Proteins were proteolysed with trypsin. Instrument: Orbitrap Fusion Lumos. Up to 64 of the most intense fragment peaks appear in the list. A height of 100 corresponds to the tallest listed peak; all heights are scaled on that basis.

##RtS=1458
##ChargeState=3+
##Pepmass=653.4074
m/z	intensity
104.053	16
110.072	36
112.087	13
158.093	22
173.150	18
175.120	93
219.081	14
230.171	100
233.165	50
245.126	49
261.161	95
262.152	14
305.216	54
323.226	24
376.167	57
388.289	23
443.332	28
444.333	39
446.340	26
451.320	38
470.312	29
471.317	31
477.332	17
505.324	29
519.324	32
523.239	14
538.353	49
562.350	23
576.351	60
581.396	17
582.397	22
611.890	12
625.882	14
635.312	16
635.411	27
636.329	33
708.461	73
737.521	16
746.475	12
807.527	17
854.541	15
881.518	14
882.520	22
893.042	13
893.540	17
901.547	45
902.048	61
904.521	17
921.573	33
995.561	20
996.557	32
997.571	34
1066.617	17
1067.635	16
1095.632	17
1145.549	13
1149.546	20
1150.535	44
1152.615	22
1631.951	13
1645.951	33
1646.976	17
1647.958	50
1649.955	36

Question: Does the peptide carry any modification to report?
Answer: Reportable modification: yes; a TMTpro tag on the N-terminus, a TMTpro tag on K1 and a TMTpro tag on K9.

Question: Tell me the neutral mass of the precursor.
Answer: The expression (m/z − 1.00728) × 3 evaluates to 1957.200 Da.

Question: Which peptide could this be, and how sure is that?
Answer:
1) [TMTpro]-K[TMTpro]YHNVGLSK[TMTpro], high, 99%

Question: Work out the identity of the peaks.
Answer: 451.320: y1; 538.353: y2; 708.461: y4; 807.527: y5; 921.573: y6; 737.521: b1; 519.324: b3²⁺; 576.351: b4²⁺; 625.882: b5²⁺; 110.072: immonium H; 305.216: whole tag

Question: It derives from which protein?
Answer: Heterogeneous nuclear ribonucleoprotein D0 (Hnrnpd, Q60668), residues 243 to 251.

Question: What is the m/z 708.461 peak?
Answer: The signal at m/z 708.461 corresponds to y4, namely the last 4 residues (GLSK), charge 1+.

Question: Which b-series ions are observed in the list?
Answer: b1, b3, b4 and b5.